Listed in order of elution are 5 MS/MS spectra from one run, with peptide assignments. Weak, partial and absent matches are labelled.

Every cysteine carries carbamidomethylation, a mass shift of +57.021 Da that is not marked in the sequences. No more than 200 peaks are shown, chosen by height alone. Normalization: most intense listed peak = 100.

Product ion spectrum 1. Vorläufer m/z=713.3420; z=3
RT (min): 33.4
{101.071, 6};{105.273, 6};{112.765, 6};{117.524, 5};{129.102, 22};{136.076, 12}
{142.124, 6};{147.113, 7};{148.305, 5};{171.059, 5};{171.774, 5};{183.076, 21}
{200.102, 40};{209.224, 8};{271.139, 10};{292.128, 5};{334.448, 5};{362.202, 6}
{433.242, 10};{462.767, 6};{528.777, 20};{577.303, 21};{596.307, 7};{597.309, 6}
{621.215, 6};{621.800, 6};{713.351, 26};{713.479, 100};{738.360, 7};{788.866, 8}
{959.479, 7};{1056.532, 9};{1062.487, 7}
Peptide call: AQAYQTGKDISTN[+0.9840]YYASQK
Certainty: strong
Protein: Endoplasmin (HSP90B1, P14625)
Protein's organism: Homo sapiens
Order not fixed by the main ion series: A1-Q2, Y4-Q5, G7-I10, S11-Y14, S17-Q18
Fragment assignments:
- 101.071: imm(Q)
- 129.102: y1-H2O
- 136.076: imm(Y)
- 147.113: y1
- 183.076: b2-NH3
- 200.102: b2
- 271.139: b3
- 292.128: int YQ
- 362.202: y3
- 433.242: y4
- 596.307: y5
- 738.360: y13^2+
- 788.866: y14^2+
- 1062.487: y9

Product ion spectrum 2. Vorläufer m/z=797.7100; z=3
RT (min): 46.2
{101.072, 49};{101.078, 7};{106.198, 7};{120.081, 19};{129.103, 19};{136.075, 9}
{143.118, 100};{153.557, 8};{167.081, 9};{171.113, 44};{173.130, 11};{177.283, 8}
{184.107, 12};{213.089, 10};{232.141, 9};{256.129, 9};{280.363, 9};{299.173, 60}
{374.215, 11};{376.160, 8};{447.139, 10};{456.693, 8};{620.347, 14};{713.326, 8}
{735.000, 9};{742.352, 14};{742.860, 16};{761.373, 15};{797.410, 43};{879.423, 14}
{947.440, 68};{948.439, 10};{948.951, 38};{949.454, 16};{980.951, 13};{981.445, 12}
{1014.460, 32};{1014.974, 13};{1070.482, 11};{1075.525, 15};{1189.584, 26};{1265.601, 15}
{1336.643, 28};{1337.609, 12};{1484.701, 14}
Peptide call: AVQMGM[+15.9949]SSVFFNKGENCIAAGR with an M+1 precursor
Certainty: very strong
Protein: Cytosolic 10-formyltetrahydrofolate dehydrogenase (ALDH1L1, O75891)
Protein's organism: Homo sapiens
Order not fixed by the main ion series: A1-V2, G5-V9, G14-E15, N16-I18, G21-R22
Fragment assignments:
- 101.072: imm(Q)
- 120.081: imm(F)
- 143.118: a2
- 171.113: b2
- 232.141: y2
- 299.173: b3
- 374.215: y4
- 713.326: b13-H2O^2+
- 742.352: y13^2+
- 742.860: y13^2+ isotope
- 761.373: y7
- 947.440: y9
- 948.439: y9 isotope
- 948.951: y18-CH4SO^2+
- 949.454: y18-CH4SO^2+ isotope
- 980.951: y18^2+
- 981.445: y18^2+ isotope
- 1075.525: y10
- 1189.584: y11
- 1336.643: y12

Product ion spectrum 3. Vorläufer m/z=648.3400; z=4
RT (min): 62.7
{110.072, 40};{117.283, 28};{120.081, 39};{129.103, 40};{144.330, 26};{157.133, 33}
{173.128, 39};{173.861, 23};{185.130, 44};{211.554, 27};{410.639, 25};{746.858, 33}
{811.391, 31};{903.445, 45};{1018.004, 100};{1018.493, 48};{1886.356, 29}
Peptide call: LAGSLLTQALESHAEGFRERFEK with an M+1 precursor
Certainty: weak
Fragment assignments:
- 110.072: imm(H)
- 120.081: imm(F)
- 129.103: y1-H2O
- 157.133: a2
- 185.130: b2
- 746.858: y12^2+
- 811.391: y13^2+
- 903.445: y15^2+
- 1018.004: y17^2+

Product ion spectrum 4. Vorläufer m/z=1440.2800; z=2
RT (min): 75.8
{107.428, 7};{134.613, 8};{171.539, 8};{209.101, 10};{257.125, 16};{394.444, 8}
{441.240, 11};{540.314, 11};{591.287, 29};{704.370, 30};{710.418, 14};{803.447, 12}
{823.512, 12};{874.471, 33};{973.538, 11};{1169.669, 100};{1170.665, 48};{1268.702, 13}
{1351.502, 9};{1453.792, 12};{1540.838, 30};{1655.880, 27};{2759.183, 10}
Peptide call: ALQQVLGLSEALDSGQVPVVAVLGSGGGTR with an M+1 precursor
Certainty: strong
Protein: Cytosolic phospholipase A2 zeta (PLA2G4F, Q68DD2)
Protein's organism: Homo sapiens
Order not fixed by the main ion series: A1-Q4, L6-G7, S9-L12, G15-V17, P18-V19, G24-R30
Fragment assignments:
- 257.125: int QQ
- 441.240: b4
- 540.314: b5
- 591.287: y7
- 704.370: y8
- 710.418: b7
- 803.447: y9
- 823.512: b8
- 874.471: y10
- 973.538: y11
- 1169.669: y13
- 1170.665: y13 isotope
- 1453.792: y16
- 1540.838: y17
- 1655.880: y18

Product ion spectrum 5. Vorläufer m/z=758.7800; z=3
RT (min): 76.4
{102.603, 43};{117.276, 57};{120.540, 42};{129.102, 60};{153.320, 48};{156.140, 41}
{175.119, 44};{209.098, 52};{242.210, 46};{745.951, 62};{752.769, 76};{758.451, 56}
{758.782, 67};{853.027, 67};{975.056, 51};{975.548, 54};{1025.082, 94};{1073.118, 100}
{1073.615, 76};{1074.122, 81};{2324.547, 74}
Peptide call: KPVEDITPPRLEALLELALR with an M+1 precursor
Certainty: strong
Protein: Gamma-tubulin complex component 2 (TUBGCP2, Q9BSJ2)
Protein's organism: Homo sapiens
Order not fixed by the main ion series: P2-V3, E4-D5, I6-T7, P8-L19
Fragment assignments:
- 175.119: y1
- 745.951: y13^2+
- 752.769: p-NH3^3+
- 758.451: p^3+
- 758.782: p^3+ isotope
- 853.027: y15^2+
- 975.056: y17^2+
- 1073.118: y19^2+
- 1073.615: y19^2+ isotope
- 1074.122: y19^2+ 2nd isotope

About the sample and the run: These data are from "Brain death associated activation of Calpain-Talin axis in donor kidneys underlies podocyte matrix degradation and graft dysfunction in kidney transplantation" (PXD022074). Organism: Homo sapiens. Recorded for this sample: run type: fraction series; material: kidney cortex biopsy, pooled; fraction: gel slice 08. Digestion was done with trypsin. Instrument | Q Exactive HF.